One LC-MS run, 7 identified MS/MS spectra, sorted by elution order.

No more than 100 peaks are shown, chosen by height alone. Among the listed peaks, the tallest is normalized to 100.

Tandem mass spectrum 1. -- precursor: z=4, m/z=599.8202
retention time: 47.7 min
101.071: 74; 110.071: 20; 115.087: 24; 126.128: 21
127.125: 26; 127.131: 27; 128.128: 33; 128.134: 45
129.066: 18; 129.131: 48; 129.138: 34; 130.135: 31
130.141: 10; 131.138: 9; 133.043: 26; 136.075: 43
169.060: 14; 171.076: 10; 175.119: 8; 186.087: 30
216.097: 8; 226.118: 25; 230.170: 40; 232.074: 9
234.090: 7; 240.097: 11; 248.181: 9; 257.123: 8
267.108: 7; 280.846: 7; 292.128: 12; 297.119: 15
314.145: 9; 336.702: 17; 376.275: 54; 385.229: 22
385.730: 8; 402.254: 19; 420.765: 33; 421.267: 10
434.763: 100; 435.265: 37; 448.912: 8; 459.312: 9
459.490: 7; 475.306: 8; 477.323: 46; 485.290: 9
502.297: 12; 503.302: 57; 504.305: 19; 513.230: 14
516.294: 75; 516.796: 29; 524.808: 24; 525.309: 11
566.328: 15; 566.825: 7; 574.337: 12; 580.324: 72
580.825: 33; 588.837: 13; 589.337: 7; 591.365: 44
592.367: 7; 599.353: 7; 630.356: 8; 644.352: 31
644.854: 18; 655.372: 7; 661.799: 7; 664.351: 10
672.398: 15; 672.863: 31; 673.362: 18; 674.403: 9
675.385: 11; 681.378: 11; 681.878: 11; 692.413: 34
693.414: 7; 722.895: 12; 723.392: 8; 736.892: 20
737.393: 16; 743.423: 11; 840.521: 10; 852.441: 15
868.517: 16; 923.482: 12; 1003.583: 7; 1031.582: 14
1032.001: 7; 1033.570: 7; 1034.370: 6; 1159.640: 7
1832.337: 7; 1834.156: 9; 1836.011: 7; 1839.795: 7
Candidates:
#1 (+229.16)-RASQPVYQQGQAC(+57.02)TNTK(+229.16) picked at isotope +1 99%
Fragment annotation:
- 101.07: imm. Q
- 126.13: reporter ion
- 127.13: reporter ion
- 127.13: reporter ion
- 128.13: reporter ion
- 128.13: reporter ion
- 129.13: reporter ion
- 129.14: reporter ion
- 130.14: reporter ion
- 130.14: reporter ion
- 131.14: reporter ion
- 133.04: imm. C(cam)
- 136.08: imm. Y
- 186.09: int(QG)
- 216.10: int(SQ)
- 226.12: int(QP)
- 230.17: tag ion
- 232.07: int(AC(+57.02))
- 257.12: int(QQ)
- 292.13: int(YQ)
- 314.15: int(QQG)
- 336.70: b4++
- 376.28: y1+
- 385.23: b5++
- 385.73: b5++ iso1
- 434.76: b6++
- 435.27: b6++ iso1
- 459.31: y2-H2O+
- 477.32: y2+
- 516.29: b7++
- 516.80: b7++ iso1
- 574.34: y3-NH3+
- 580.32: b8++
- 580.83: b8++ iso1
- 591.37: y3+
- 592.37: y3+ iso1
- 644.35: b9++
- 644.85: b9++ iso1
- 655.37: b4-NH3+
- 664.35: b10-NH3++
- 672.40: b4+
- 672.86: b10++
- 673.36: b10++ iso1
- 674.40: y4-H2O+
- 675.39: y4-NH3+
- 692.41: y4+
- 693.41: y4+ iso1
- 736.89: b11++
- 737.39: b11++ iso1
- 840.52: a6+
- 852.44: y5+
- 868.52: b6+
- 923.48: y6+
- 1003.58: a7+
- 1031.58: b7+
- 1159.64: b8+

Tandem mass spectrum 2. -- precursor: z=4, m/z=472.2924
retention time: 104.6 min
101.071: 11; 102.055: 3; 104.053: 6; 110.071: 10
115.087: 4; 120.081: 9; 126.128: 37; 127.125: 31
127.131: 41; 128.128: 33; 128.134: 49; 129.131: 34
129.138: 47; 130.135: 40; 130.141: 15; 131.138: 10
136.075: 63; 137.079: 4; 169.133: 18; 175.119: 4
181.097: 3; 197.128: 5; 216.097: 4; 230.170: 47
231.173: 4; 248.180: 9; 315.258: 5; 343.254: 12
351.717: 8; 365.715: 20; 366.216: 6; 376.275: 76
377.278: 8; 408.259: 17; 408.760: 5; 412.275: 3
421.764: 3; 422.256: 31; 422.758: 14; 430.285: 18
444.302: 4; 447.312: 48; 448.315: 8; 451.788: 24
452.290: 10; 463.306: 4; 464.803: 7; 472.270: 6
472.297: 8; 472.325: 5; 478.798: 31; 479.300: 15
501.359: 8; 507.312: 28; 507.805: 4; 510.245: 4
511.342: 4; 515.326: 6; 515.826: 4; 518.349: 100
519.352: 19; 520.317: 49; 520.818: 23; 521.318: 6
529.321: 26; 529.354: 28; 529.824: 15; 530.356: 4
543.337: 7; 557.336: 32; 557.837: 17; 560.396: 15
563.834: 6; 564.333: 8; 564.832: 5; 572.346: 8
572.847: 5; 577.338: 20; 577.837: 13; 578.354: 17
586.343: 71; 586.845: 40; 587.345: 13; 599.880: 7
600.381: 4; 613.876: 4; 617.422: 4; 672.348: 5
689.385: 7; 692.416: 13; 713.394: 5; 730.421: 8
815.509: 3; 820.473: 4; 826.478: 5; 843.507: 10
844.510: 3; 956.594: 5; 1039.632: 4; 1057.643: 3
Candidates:
#1 (+229.16)-RNVMILTNPVAAK(+229.16) picked at isotope +1 99%
Fragment annotation:
- 104.05: imm. M
- 126.13: reporter ion
- 127.13: reporter ion
- 127.13: reporter ion
- 128.13: reporter ion
- 128.13: reporter ion
- 129.13: reporter ion
- 129.14: reporter ion
- 130.14: reporter ion
- 130.14: reporter ion
- 131.14: reporter ion
- 169.13: int(PV-CO)
- 197.13: int(PV)
- 216.10: int(TN)
- 230.17: tag ion
- 231.17: tag ion iso1
- 365.72: b4++
- 366.22: b4++ iso1
- 376.28: y1+
- 377.28: y1+ iso1
- 422.26: b5++
- 422.76: b5++ iso1
- 430.29: y2-NH3+
- 447.31: y2+
- 448.32: y2+ iso1
- 478.80: b6++
- 479.30: b6++ iso1
- 518.35: y3+
- 519.35: y3+ iso1
- 520.32: b7-H2O++
- 520.82: b7-H2O++ iso1
- 521.32: b7-H2O++ iso2
- 529.32: b7++
- 529.82: b7++ iso1
- 577.34: b8-H2O++
- 577.84: b8-H2O++ iso1
- 586.34: b8++
- 586.85: b8++ iso1
- 587.35: b8++ iso2
- 617.42: y4+
- 713.39: b4-NH3+
- 730.42: b4+
- 815.51: a5+
- 826.48: b5-NH3+
- 843.51: b5+
- 844.51: b5+ iso1
- 956.59: b6+
- 1039.63: b7-H2O+
- 1057.64: b7+

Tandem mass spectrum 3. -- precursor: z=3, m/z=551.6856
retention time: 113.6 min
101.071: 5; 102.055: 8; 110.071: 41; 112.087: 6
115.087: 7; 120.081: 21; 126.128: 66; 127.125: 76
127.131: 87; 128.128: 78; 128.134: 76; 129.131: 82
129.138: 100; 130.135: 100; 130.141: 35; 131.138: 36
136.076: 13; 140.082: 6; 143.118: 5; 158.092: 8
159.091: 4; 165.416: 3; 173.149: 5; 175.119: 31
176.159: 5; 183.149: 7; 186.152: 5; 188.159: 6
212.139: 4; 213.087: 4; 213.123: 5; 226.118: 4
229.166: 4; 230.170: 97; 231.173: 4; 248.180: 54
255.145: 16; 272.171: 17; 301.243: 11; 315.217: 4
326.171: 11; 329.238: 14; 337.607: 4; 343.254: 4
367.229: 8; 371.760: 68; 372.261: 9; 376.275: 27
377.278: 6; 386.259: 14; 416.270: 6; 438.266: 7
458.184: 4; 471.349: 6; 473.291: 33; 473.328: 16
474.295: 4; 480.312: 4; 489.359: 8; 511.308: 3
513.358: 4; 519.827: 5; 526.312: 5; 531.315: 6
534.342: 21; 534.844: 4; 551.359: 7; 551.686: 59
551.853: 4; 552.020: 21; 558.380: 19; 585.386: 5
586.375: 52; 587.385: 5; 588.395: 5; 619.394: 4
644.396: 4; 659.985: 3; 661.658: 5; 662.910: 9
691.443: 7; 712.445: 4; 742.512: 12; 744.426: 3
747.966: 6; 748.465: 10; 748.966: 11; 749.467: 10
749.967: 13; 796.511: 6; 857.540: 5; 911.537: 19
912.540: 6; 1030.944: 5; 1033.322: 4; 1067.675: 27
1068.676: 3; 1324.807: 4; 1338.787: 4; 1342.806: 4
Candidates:
#1 (+229.16)-VSGLPLDIK(+229.16)PR 99%
Fragment annotation:
- 112.09: imm. R-NH3
- 126.13: reporter ion
- 127.13: reporter ion
- 127.13: reporter ion
- 128.13: reporter ion
- 128.13: reporter ion
- 129.13: reporter ion
- 129.14: reporter ion
- 130.14: reporter ion
- 130.14: reporter ion
- 131.14: reporter ion
- 158.09: y1-NH3+
- 175.12: y1+
- 230.17: tag ion
- 231.17: tag ion iso1
- 255.15: y2-NH3+
- 272.17: y2+
- 301.24: a1+
- 315.22: y3++
- 326.17: int(PLD)
- 329.24: b1+
- 371.76: y4++
- 372.26: y4++ iso1
- 416.27: b2+
- 473.29: b3+
- 474.30: b3+ iso1
- 534.34: y7++
- 534.84: y7++ iso1
- 551.69: precursor+++
- 552.02: precursor+++ iso1
- 558.38: a4+
- 586.38: b4+
- 619.39: y9++
- 662.91: y10++
- 691.44: b9++
- 742.51: y4+
- 796.51: b6+
- 857.54: y5+
- 911.54: b7+
- 912.54: b7+ iso1
- 1067.68: y7+
- 1068.68: y7+ iso1
- 1324.81: y10+

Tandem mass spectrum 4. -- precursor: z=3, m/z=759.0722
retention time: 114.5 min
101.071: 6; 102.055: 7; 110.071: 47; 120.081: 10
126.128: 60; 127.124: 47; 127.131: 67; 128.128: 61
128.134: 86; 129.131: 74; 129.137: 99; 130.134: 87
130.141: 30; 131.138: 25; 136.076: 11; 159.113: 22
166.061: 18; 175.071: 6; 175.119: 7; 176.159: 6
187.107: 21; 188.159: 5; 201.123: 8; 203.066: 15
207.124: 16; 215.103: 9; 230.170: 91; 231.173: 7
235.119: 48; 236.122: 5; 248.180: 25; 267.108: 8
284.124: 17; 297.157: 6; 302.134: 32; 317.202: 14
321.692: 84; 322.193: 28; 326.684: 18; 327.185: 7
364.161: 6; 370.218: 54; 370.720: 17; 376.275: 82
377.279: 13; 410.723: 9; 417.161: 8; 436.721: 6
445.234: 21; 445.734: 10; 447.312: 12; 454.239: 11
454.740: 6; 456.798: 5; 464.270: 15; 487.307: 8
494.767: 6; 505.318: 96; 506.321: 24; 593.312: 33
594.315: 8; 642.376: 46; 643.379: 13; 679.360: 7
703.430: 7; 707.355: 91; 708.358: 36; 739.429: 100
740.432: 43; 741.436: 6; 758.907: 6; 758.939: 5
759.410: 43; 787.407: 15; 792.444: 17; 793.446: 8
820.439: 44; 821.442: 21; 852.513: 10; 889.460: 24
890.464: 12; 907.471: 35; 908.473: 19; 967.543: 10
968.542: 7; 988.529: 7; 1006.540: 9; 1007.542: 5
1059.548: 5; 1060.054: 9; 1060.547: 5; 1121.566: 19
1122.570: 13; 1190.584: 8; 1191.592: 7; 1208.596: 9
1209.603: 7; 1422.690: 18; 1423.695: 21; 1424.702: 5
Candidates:
#1 (+229.16)-SFENISVDSVDLPHEK(+229.16) picked at isotope +1 99%
Fragment annotation:
- 102.06: imm. E
- 110.07: imm. H
- 120.08: imm. F
- 126.13: reporter ion
- 127.12: reporter ion
- 127.13: reporter ion
- 128.13: reporter ion
- 128.13: reporter ion
- 129.13: reporter ion
- 129.14: reporter ion
- 130.13: reporter ion
- 130.14: reporter ion
- 131.14: reporter ion
- 159.11: int(SV-CO)
- 175.07: int(DS-CO)
- 187.11: int(SV)
- 201.12: int(IS)
- 203.07: int(DS)
- 207.12: int(PH-CO)
- 215.10: int(VD)
- 230.17: tag ion
- 231.17: tag ion iso1
- 235.12: int(PH)
- 236.12: int(PH) iso1
- 267.11: int(HE)
- 284.12: int(SVD-H2O)
- 302.13: int(SVD)
- 317.20: b1+
- 321.69: y3++
- 322.19: y3++ iso1
- 364.16: int(PHE)
- 370.22: y4++
- 370.72: y4++ iso1
- 376.28: y1+
- 377.28: y1+ iso1
- 417.16: int(DSVD)
- 464.27: b2+
- 487.31: y2-H2O+
- 505.32: y2+
- 506.32: y2+ iso1
- 593.31: b3+
- 594.32: b3+ iso1
- 642.38: y3+
- 643.38: y3+ iso1
- 679.36: a4+
- 707.36: b4+
- 708.36: b4+ iso1
- 739.43: y4+
- 740.43: y4+ iso1
- 741.44: y4+ iso2
- 792.44: a5+
- 793.45: a5+ iso1
- 820.44: b5+
- 821.44: b5+ iso1
- 852.51: y5+
- 889.46: b6-H2O+
- 890.46: b6-H2O+ iso1
- 907.47: b6+
- 908.47: b6+ iso1
- 967.54: y6+
- 968.54: y6+ iso1
- 988.53: b7-H2O+
- 1006.54: b7+
- 1007.54: b7+ iso1
- 1121.57: b8+
- 1122.57: b8+ iso1
- 1190.58: b9-H2O+
- 1191.59: b9-H2O+ iso1
- 1208.60: b9+
- 1209.60: b9+ iso1
- 1422.69: b11+
- 1423.70: b11+ iso1
- 1424.70: b11+ iso2

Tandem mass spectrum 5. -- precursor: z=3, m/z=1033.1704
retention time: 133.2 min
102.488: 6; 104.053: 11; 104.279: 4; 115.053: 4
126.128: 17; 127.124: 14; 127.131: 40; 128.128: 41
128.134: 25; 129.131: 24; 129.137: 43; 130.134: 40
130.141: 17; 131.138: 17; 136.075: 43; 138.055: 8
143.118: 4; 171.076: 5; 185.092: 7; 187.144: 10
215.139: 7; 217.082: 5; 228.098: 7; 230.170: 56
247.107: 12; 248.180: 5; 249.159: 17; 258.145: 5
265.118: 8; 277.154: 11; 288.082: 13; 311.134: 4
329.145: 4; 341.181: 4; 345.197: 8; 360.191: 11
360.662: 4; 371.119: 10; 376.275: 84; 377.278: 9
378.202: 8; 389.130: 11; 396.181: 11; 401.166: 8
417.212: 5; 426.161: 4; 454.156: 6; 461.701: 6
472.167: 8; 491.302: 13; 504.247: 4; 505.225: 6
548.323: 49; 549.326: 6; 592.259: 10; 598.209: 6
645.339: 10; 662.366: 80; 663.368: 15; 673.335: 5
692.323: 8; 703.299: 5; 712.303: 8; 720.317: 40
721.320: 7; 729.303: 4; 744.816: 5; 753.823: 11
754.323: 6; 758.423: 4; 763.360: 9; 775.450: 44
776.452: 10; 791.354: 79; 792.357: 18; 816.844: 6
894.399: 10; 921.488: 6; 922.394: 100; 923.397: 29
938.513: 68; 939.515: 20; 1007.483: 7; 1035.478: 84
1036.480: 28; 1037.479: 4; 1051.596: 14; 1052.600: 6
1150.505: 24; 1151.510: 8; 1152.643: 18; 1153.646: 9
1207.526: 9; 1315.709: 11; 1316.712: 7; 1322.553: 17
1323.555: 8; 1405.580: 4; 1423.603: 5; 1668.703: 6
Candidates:
#1 (+229.16)-DC(+57.02)SQAMLN(+0.98)GDTTSGLYTIYINGDK(+229.16) picked at isotope +1 90%
Fragment annotation:
- 104.05: imm. M
- 126.13: reporter ion
- 127.12: reporter ion
- 127.13: reporter ion
- 128.13: reporter ion
- 128.13: reporter ion
- 129.13: reporter ion
- 129.14: reporter ion
- 130.13: reporter ion
- 130.14: reporter ion
- 131.14: reporter ion
- 136.08: imm. Y
- 187.14: int(TI-CO)
- 215.14: int(TI)
- 217.08: int(DT)
- 230.17: tag ion
- 247.11: int(YT-H2O)
- 249.16: int(LY-CO)
- 258.15: int(SGL)
- 265.12: int(YT)
- 277.15: int(LY)
- 288.08: int(N(+0.98)GD)
- 345.20: b1+
- 360.19: int(LYT-H2O)
- 376.28: y1+
- 377.28: y1+ iso1
- 378.20: int(LYT)
- 389.13: int(N(+0.98)GDT)
- 401.17: int(LN(+0.98)GD)
- 491.30: y2+
- 505.23: b2+
- 548.32: y3+
- 549.33: y3+ iso1
- 592.26: b3+
- 645.34: y4-NH3+
- 662.37: y4+
- 663.37: y4+ iso1
- 692.32: a4+
- 720.32: b4+
- 721.32: b4+ iso1
- 758.42: y5-NH3+
- 763.36: a5+
- 775.45: y5+
- 776.45: y5+ iso1
- 791.35: b5+
- 792.36: b5+ iso1
- 894.40: a6+
- 921.49: y6-NH3+
- 922.39: b6+
- 923.40: b6+ iso1
- 938.51: y6+
- 939.52: y6+ iso1
- 1007.48: a7+
- 1035.48: b7+
- 1036.48: b7+ iso1
- 1037.48: b7+ iso2
- 1051.60: y7+
- 1052.60: y7+ iso1
- 1150.51: b8+
- 1151.51: b8+ iso1
- 1152.64: y8+
- 1153.65: y8+ iso1
- 1207.53: b9+
- 1315.71: y9+
- 1316.71: y9+ iso1
- 1322.55: b10+
- 1323.56: b10+ iso1
- 1405.58: b11-H2O+
- 1423.60: b11+
- 1668.70: b14+

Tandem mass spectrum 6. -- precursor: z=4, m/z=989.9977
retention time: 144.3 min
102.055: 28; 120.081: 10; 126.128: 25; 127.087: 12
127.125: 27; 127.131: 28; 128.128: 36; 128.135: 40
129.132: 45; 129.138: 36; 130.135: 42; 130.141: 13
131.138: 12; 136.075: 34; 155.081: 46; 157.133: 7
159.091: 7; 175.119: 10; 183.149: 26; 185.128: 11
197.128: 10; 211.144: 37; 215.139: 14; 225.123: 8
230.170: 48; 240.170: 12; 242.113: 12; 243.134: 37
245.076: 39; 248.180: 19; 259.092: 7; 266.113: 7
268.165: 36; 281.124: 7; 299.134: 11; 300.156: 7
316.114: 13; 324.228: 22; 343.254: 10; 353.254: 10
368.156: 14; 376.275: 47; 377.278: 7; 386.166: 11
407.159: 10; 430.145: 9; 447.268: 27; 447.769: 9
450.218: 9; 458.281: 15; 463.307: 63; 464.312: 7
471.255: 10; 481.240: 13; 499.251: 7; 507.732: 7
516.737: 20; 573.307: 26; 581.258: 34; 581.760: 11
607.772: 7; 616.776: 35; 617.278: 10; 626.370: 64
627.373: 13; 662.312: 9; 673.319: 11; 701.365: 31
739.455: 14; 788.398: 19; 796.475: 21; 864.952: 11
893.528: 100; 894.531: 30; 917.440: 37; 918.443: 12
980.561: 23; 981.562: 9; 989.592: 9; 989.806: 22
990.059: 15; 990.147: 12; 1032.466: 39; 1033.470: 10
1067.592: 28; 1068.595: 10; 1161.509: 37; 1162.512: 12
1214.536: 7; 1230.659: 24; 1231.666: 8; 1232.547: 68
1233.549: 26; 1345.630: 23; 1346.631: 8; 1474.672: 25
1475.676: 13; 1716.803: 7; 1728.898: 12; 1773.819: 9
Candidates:
#1 (+229.16)-LDDQSEDEALELEGPLIMPGSGSIYSSPGLYSK(+229.16) picked at isotope +1 99%
Fragment annotation:
- 102.06: imm. E
- 126.13: reporter ion
- 127.09: int(GP-CO)
- 127.13: reporter ion
- 127.13: reporter ion
- 128.13: reporter ion
- 128.14: reporter ion
- 129.13: reporter ion
- 129.14: reporter ion
- 130.14: reporter ion
- 130.14: reporter ion
- 131.14: reporter ion
- 136.08: imm. Y
- 155.08: int(GP)
- 157.13: int(AL-CO)
- 183.15: int(PL-CO)
- 185.13: int(AL)
- 211.14: int(PL)
- 215.14: int(LE-CO)
- 225.12: int(LE-H2O)
- 230.17: tag ion
- 242.11: int(PGS)
- 243.13: int(LE)
- 245.08: int(ED)
- 268.17: int(GPL)
- 299.13: int(PGSG)
- 300.16: int(LEG)
- 316.11: int(DEA)
- 324.23: int(PLI)
- 343.25: b1+
- 376.28: y1+
- 377.28: y1+ iso1
- 386.17: int(PGSGS)
- 447.27: y6++
- 447.77: y6++ iso1
- 458.28: b2+
- 463.31: y2+
- 464.31: y2+ iso1
- 499.25: int(PGSGSI)
- 573.31: b3+
- 626.37: y3+
- 627.37: y3+ iso1
- 701.37: b4+
- 739.46: y4+
- 788.40: b5+
- 796.48: y5+
- 864.95: y15++
- 893.53: y6+
- 894.53: y6+ iso1
- 917.44: b6+
- 918.44: b6+ iso1
- 980.56: y7+
- 981.56: y7+ iso1
- 1032.47: b7+
- 1033.47: b7+ iso1
- 1067.59: y8+
- 1068.60: y8+ iso1
- 1161.51: b8+
- 1162.51: b8+ iso1
- 1214.54: b9-H2O+
- 1230.66: y9+
- 1231.67: y9+ iso1
- 1232.55: b9+
- 1233.55: b9+ iso1
- 1345.63: b10+
- 1346.63: b10+ iso1
- 1474.67: b11+
- 1475.68: b11+ iso1
- 1716.80: b13+
- 1728.90: y15+
- 1773.82: b14+

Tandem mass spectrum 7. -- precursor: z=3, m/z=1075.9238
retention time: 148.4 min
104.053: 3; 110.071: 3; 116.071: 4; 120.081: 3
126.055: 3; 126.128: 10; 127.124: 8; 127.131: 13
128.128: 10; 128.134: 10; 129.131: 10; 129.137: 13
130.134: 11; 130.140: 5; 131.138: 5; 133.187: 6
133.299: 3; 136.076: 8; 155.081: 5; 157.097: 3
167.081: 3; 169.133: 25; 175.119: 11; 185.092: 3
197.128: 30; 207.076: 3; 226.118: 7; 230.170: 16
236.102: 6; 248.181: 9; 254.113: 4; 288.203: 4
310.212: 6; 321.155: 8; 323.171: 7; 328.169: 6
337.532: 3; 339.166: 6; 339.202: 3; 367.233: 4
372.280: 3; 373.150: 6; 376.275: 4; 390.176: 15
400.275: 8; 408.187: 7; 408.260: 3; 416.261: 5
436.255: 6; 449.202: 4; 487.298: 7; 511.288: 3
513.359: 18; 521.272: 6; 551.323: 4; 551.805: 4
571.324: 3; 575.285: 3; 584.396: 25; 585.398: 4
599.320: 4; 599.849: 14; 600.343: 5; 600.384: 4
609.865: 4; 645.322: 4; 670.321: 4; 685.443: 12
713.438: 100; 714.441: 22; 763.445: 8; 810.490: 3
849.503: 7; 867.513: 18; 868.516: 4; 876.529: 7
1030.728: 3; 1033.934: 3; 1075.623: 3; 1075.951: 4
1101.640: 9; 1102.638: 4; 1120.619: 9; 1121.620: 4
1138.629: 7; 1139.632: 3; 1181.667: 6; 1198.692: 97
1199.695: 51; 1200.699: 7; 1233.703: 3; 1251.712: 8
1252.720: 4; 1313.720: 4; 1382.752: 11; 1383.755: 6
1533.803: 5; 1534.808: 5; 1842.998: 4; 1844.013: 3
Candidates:
#1 (+229.16)-GLLAEPGPSSLMPVLGYDPPQLYLAQLR picked at isotope +1 99%
Fragment annotation:
- 104.05: imm. M
- 126.13: reporter ion
- 127.12: reporter ion
- 127.13: reporter ion
- 128.13: reporter ion
- 128.13: reporter ion
- 129.13: reporter ion
- 129.14: reporter ion
- 130.13: reporter ion
- 130.14: reporter ion
- 131.14: reporter ion
- 136.08: imm. Y
- 155.08: int(PG)
- 157.10: int(PS-CO)
- 167.08: int(PS-H2O)
- 169.13: int(PV-CO)
- 175.12: y1+
- 185.09: int(PS)
- 197.13: int(PV)
- 226.12: int(PQ)
- 230.17: tag ion
- 288.20: y2+
- 310.21: int(PVL)
- 323.17: int(PPQ)
- 328.17: int(MPV)
- 339.17: int(PGPS)
- 339.20: int(PQL)
- 367.23: int(PVLG)
- 372.28: a2+
- 400.28: b2+
- 416.26: y3+
- 436.26: int(PPQL)
- 449.20: int(LGYD)
- 487.30: y4+
- 513.36: b3+
- 551.32: y9++
- 584.40: b4+
- 585.40: b4+ iso1
- 599.32: int(PPQLY)
- 599.85: y10++
- 600.38: y5+
- 645.32: int(PVLGYD)
- 685.44: a5+
- 713.44: b5+
- 714.44: b5+ iso1
- 763.45: y6+
- 810.49: b6+
- 849.50: b7-H2O+
- 867.51: b7+
- 868.52: b7+ iso1
- 876.53: y7+
- 1101.64: y9+
- 1102.64: y9+ iso1
- 1120.62: b10-H2O+
- 1121.62: b10-H2O+ iso1
- 1138.63: b10+
- 1139.63: b10+ iso1
- 1181.67: y10-NH3+
- 1198.69: y10+
- 1199.70: y10+ iso1
- 1200.70: y10+ iso2
- 1233.70: b11-H2O+
- 1251.71: b11+
- 1252.72: b11+ iso1
- 1313.72: y11+
- 1382.75: b12+
- 1383.76: b12+ iso1
- 1533.80: y13+
- 1534.81: y13+ iso1
- 1843.00: y16+
- 1844.01: y16+ iso1

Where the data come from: The sample analysed here came from Mus musculus. Lysis in urea, Lys-C/trypsin digestion, TMT10plex labelling, pooled, basic pH reverse-phase fractionation into 18 fractions, nanoLC-MS/MS on Q Exactive Plus, data-dependent acquisition. Recorded for this sample: material: primary lung fibroblasts; tmt channels: control, hypoosmotic, hyperosmotic, low temperature, high temperature (duplicates) mixed in one run. Cleavage enzyme: trypsin. These are HCD spectra.